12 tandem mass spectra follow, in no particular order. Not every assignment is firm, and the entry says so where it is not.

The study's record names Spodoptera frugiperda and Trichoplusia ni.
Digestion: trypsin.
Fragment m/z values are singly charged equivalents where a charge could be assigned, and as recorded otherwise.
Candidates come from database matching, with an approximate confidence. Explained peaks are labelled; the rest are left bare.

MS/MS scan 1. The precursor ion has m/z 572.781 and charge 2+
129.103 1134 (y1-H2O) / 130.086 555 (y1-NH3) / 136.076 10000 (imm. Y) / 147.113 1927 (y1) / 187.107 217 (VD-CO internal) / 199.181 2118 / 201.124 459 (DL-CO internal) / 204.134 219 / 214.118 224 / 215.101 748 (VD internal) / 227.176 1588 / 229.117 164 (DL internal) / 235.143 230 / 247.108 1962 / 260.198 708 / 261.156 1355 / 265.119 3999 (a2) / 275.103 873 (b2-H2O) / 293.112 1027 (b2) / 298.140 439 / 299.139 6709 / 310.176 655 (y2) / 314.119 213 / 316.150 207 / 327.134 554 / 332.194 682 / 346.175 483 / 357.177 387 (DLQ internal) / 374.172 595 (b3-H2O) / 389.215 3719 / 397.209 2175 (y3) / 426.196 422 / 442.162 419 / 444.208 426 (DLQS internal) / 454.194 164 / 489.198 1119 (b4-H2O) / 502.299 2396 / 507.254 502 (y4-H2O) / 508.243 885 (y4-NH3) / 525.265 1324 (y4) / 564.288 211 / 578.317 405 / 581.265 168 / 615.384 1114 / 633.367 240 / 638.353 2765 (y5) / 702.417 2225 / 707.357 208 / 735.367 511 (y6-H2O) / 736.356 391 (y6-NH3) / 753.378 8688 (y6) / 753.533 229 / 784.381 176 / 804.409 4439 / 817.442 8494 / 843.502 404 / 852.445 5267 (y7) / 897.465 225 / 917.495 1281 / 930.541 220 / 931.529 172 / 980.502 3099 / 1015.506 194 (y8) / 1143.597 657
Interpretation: EYVDLQSYK
How sure: 99%
Other possibilities: nothing close
Elemental formula: C52H77N11O18; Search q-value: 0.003; Precursor neutral mass: 1143.547 Da

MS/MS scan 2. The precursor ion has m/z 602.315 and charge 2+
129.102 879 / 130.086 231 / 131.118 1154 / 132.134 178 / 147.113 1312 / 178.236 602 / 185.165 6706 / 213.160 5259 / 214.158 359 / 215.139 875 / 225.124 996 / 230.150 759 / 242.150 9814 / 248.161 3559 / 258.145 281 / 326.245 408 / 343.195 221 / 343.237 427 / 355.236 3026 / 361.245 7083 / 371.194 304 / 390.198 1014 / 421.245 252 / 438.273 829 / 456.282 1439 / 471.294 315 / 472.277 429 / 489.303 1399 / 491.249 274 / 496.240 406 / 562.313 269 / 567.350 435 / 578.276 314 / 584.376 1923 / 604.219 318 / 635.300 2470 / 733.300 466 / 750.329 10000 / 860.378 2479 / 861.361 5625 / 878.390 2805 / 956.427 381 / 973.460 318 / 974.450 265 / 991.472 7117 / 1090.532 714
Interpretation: no reliable match
Precursor neutral mass: 1202.615 Da

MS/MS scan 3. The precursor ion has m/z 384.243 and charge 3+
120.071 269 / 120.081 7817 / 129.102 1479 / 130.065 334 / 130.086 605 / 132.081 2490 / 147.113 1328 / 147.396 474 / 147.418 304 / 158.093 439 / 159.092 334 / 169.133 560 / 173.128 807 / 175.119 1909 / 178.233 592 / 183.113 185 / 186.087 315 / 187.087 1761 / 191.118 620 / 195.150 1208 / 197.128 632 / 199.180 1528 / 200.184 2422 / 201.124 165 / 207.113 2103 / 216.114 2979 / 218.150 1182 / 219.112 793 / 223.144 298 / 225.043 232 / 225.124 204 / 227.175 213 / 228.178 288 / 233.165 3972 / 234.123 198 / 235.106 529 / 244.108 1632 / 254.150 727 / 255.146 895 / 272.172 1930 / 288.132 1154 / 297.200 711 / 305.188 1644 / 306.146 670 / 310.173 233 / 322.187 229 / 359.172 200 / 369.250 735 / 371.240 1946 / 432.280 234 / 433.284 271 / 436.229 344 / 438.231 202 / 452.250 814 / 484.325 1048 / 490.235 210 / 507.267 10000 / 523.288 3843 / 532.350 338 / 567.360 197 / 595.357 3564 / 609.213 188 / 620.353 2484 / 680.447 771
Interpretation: not identified
Precursor neutral mass: 1149.707 Da

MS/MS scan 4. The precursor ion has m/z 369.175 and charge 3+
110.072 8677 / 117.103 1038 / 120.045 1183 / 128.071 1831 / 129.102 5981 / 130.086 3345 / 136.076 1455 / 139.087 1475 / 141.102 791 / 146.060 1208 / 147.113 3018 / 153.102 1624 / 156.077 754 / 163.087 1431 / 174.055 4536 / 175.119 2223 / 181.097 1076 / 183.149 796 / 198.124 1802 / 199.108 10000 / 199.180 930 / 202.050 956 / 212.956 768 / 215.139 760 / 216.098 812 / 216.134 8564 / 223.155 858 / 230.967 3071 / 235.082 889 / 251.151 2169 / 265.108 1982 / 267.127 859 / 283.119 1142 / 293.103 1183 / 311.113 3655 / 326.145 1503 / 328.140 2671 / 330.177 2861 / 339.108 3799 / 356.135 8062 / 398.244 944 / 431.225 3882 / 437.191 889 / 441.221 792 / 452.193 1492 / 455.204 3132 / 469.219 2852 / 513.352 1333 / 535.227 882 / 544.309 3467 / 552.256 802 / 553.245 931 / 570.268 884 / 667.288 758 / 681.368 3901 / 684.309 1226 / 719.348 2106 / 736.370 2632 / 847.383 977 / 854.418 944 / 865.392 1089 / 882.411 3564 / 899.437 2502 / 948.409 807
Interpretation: no confident match
Precursor neutral mass: 1104.503 Da

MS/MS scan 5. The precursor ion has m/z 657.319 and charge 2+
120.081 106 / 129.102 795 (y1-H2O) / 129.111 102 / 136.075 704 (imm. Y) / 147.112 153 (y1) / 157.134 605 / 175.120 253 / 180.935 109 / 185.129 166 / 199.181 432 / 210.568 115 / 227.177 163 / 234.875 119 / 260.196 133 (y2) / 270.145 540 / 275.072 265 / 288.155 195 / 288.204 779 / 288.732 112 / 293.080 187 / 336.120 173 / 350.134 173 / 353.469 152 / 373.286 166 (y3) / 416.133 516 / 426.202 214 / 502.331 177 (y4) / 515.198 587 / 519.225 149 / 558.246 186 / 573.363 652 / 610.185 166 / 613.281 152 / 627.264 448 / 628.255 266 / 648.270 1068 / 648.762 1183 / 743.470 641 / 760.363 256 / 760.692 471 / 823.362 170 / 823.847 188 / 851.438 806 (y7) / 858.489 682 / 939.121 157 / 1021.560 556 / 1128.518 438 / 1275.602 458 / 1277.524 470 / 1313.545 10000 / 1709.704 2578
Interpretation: [+42.0106]-MTSTEGYELIK
How sure: 80%
Other possibilities: nothing close
Precursor neutral mass: 1312.623 Da

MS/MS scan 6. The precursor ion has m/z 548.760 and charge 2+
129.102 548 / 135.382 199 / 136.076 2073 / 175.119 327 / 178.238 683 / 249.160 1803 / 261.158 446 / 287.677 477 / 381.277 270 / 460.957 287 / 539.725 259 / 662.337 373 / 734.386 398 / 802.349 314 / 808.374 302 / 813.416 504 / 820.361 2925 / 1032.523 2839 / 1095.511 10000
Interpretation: unidentified
Precursor neutral mass: 1095.505 Da

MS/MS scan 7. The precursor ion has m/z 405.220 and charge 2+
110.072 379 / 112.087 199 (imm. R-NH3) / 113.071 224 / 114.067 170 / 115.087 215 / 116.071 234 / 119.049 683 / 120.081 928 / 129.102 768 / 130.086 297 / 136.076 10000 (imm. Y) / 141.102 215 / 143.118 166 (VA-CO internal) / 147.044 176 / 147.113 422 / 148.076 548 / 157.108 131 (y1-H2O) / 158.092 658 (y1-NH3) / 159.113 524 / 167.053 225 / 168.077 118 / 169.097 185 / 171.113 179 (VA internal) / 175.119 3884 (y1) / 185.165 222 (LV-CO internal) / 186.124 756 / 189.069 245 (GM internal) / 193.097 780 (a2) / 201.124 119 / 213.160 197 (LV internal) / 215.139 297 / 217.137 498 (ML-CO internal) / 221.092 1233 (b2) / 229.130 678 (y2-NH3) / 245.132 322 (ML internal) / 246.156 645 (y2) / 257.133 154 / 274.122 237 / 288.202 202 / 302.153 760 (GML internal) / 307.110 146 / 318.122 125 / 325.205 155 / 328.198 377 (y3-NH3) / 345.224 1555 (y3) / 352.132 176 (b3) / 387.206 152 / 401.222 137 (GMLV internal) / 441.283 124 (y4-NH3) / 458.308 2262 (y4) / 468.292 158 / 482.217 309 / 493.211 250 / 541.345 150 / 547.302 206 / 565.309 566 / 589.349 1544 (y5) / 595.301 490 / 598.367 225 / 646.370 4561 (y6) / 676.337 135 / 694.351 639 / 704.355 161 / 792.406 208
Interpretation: YGMLVAR
How sure: 95%
Other possibilities: nothing close
Elemental formula: C36H60N10O9S; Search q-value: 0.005; Precursor neutral mass: 808.425 Da

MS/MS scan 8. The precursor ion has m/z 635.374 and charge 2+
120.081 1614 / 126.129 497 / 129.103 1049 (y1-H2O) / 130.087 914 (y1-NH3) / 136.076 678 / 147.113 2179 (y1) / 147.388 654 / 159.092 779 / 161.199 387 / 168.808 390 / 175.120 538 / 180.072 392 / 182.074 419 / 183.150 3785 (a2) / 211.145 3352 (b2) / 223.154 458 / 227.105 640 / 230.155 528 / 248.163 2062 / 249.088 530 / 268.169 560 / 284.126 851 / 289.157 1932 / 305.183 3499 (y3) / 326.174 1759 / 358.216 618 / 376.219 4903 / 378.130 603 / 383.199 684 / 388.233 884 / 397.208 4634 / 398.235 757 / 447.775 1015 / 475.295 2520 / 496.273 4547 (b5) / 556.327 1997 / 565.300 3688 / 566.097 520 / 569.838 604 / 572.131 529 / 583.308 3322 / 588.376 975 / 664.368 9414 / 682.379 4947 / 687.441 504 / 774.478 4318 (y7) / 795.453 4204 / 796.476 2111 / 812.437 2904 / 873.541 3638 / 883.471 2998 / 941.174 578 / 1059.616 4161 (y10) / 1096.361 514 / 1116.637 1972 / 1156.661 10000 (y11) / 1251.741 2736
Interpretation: LPSTPVLKETGK
How sure: 45%
Other possibilities: nothing close
Precursor neutral mass: 1268.733 Da

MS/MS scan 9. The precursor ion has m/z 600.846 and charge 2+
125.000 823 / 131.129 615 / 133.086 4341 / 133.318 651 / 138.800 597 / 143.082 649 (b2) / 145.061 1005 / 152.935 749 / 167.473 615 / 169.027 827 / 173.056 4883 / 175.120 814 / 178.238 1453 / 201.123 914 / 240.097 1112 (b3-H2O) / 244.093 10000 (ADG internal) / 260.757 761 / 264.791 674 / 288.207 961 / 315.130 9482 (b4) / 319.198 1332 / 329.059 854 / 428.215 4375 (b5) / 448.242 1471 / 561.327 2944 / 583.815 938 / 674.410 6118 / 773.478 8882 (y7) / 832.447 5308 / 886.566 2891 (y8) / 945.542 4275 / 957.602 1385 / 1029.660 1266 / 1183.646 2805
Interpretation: AADGLSVVVLEK
How sure: 35%
Other possibilities: nothing close
Precursor neutral mass: 1199.677 Da

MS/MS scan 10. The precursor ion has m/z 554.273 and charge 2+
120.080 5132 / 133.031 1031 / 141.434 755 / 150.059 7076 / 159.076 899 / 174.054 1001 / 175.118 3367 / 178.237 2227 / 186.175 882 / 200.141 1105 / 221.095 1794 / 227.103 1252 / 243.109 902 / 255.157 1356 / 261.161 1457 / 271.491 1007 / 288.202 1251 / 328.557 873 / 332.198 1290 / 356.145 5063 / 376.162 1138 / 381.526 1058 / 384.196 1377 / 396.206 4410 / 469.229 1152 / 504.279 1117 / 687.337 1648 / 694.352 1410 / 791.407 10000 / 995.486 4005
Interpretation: no reliable match
Precursor neutral mass: 1106.531 Da

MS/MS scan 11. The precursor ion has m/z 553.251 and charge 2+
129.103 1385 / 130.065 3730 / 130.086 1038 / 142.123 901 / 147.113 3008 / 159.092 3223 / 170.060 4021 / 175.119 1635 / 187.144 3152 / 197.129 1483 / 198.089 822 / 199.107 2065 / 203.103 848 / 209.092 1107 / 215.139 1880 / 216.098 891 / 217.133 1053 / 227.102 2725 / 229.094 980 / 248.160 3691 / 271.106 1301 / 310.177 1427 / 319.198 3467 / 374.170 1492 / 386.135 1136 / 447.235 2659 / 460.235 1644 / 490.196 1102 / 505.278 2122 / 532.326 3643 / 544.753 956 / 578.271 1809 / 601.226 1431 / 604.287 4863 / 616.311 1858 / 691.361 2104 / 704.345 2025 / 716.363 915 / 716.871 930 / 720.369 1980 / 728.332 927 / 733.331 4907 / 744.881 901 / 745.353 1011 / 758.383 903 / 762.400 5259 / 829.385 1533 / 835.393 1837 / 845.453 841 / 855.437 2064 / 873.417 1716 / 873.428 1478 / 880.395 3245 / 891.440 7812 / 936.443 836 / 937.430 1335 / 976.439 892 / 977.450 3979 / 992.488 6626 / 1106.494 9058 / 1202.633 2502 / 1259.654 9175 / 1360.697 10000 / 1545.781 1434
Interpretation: unknown
Precursor neutral mass: 1104.487 Da

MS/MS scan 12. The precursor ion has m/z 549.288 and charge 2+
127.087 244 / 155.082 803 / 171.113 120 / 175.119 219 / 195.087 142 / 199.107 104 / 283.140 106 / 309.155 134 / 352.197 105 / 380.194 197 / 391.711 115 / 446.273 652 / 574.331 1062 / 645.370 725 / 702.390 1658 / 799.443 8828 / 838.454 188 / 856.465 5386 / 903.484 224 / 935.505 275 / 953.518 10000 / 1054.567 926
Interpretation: unassigned
Precursor neutral mass: 1096.561 Da